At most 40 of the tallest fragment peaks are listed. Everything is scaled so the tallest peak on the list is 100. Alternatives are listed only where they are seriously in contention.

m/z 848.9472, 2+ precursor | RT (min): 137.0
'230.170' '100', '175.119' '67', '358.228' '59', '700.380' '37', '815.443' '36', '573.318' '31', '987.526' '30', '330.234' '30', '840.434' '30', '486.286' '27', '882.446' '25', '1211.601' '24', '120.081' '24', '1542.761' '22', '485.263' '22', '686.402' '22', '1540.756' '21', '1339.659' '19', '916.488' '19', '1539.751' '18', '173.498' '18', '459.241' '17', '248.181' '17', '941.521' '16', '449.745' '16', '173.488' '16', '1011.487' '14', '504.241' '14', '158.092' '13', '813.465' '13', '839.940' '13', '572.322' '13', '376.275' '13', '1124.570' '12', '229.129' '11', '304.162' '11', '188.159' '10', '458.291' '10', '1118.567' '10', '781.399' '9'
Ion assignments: 175.119 is y1; 781.399 is y7; 882.446 is y8; 1011.487 is y9; 1124.570 is y10; 1211.601 is y11; 1339.659 is y12; 358.228 is b1; 486.286 is b2; 573.318 is b3; 686.402 is b4; 815.443 is b5; 916.488 is b6; 987.526 is b7; 1118.567 is b8; 158.092 is y1-NH3; 229.129 is y2-NH3; 330.234 is a1; 458.291 is a2; 839.940 is prec-H2O²⁺; 840.434 is prec-NH3²⁺; 120.081 is immonium F; 230.170 is cleaved tag
Peptide call: [TMT6plex]-QQSLETAMSFVAR
Chance of being right: 0.99
Runners-up: none found
Chemical formula: C70[13C]4H122N19[15N]O23S; Calculated mass: 1695.8817 Da; Mass error: -1.1 ppm; Explained intensity: 68%; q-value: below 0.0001; Precursor neutral mass: 1695.880 Da

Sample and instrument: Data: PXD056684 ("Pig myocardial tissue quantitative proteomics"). The specimen is from Sus scrofa domesticus. Conditions of this sample: strain: Large White; material: myocardial tissue. Proteins were subjected to digestion with trypsin. The spectra come from Orbitrap Fusion, and fragmentation was by HCD.